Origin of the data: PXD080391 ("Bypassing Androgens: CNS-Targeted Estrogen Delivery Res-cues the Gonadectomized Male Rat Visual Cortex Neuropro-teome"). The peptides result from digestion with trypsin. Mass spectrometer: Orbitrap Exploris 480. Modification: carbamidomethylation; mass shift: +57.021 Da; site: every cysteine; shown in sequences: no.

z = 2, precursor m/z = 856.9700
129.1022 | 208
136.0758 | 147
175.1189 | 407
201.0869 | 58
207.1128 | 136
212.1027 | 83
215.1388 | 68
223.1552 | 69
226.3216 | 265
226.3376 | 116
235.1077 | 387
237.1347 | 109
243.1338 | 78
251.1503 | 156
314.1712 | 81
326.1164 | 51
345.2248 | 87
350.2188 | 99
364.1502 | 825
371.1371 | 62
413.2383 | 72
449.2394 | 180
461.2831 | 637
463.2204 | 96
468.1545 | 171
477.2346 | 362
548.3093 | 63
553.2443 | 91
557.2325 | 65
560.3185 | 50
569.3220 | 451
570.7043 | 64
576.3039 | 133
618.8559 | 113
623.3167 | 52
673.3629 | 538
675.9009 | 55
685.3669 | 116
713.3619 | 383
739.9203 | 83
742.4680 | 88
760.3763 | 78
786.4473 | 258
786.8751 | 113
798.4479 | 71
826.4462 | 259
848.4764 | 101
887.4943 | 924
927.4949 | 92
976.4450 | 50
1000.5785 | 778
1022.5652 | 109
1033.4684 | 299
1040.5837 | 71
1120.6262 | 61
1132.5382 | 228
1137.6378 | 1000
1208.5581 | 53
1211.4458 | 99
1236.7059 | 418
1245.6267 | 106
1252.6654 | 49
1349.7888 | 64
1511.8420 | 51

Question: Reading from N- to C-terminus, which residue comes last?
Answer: It is arginine (R).

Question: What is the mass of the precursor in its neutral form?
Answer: That works out to 1711.925 Da: (m/z − 1.00728) × 2.

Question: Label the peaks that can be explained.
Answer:
1137.6378,b10
887.4943,y8
364.1502,b3
1000.5785,y9
461.2831,y4
673.3629,y6
569.3220,b10²⁺
1236.7059,y11
175.1189,y1
235.1077,b2
713.3619,b6
477.2346,b4
826.4462,b7
786.4473,y7
449.2394,a4
251.1503,int(HL)
136.0758,immonium Y
207.1128,a2
576.3039,b5
685.3669,a6
618.8559,y11²⁺
1022.5652,b9-H2O
237.1347,int(VH)
350.2188,int(IVH)
927.4949,b8
739.9203,y13²⁺
314.1712,int(AEI)
243.1338,int(EI)
413.2383,int(AEIV)
1040.5837,b9
798.4479,a7
223.1552,int(HL-CO)
215.1388,int(LT)
1349.7888,y12
548.3093,a5
201.0869,int(AE)
560.3185,b10-H2O²⁺
1252.6654,b11

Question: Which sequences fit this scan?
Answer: YAEIVHLTLPDGTKR
P(correct): 99%

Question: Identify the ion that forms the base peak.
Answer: The ion at m/z 1137.6378 is b10, corresponding to the first 10 residues (YAEIVHLTLP), charge 1+.